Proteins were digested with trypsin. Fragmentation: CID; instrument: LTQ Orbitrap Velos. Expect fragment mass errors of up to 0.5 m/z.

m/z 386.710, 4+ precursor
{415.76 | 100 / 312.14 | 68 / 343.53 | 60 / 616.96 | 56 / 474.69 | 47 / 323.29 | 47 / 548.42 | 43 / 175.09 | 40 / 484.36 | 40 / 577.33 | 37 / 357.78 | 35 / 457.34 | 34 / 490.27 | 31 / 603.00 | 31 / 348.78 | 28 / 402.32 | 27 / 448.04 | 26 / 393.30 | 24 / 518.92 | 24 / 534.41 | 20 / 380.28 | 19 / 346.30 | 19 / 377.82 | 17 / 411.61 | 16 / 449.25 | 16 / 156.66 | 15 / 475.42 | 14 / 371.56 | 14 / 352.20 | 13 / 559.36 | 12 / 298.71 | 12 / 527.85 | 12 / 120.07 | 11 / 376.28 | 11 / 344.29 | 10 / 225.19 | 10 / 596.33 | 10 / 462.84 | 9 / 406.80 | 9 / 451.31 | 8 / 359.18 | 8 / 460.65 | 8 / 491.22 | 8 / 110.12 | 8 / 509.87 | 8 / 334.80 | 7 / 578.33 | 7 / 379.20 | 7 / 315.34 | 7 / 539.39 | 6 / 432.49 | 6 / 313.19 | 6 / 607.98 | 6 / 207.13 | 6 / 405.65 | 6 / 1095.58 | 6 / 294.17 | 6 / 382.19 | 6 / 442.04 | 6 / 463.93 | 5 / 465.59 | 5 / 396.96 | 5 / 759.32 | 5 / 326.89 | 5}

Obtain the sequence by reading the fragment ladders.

The neutral mass of the precursor (m/z 386.710, 4+) is 1542.811 Da.

y series | from C-terminus | start H2O + H+ (19.018):
y1 175.09: +156.07 = R
y2 312.14: +137.05 = H
y3 449.25: +137.11 = H
y4 596.33: +147.08 = F
y5 759.32: +162.99 = Y
What remains between the final y ion and the whole peptide (MH+)? 784.50 = an unassigned stretch

The b ions, taken from the N-terminus, build up from a proton (1.007):
b2 490.27: +489.26 = a gap (could be E + M, or F + L/I, or L/I + M(+15.99), or P + Y, after taking off the terminal +229.16, in either order)
b3 577.33: +87.06 = S
b? 1095.58: +518.25 = an unassigned stretch
What is left from the last b ion to MH+ less water: 430.23 = an unassigned stretch

Between the cleavages of b 577.33 and y 759.32, by the precursor mass: 208.18 = a gap (could be A + H, in either order)

These singly charged ions give only part of the sequence: [489.26]S[208.18]YFHHR.

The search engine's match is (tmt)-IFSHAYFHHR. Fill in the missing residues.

(tmt)-IF accounts for the 489.26 gap (calc. 489.315).
HA accounts for the 208.18 gap (calc. 208.096).
Calculated mass 1542.805 Da; observed 1542.811 Da.

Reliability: 99%
Fragment ions:
immonium H	110.12
immonium F	120.07
y(2)²⁺	156.66
y(1)	175.09
y(3)²⁺	225.19
y(2)-H2O	294.17
y(4)²⁺	298.71
y(2)	312.14
a(1)	315.34
y(7)³⁺	323.29
y(8)³⁺	352.20
b(4)²⁺	357.78
y(5)²⁺	380.28
parent-H2O⁴⁺	382.19
b(5)²⁺	393.30
b(8)³⁺	411.61
y(6)²⁺	415.76
y(3)	449.25
b(9)³⁺	457.34
b(6)²⁺	474.69
y(7)²⁺	484.36
b(2)	490.27
b(2) isotope	491.22
y(8)-H2O²⁺	518.92
y(8)²⁺	527.85
b(7)-H2O²⁺	539.39
b(7)²⁺	548.42
b(3)-H2O	559.36
b(3)	577.33
y(4)	596.33
b(8)-H2O²⁺	607.98
b(8)²⁺	616.96
y(5)	759.32
b(7)	1095.58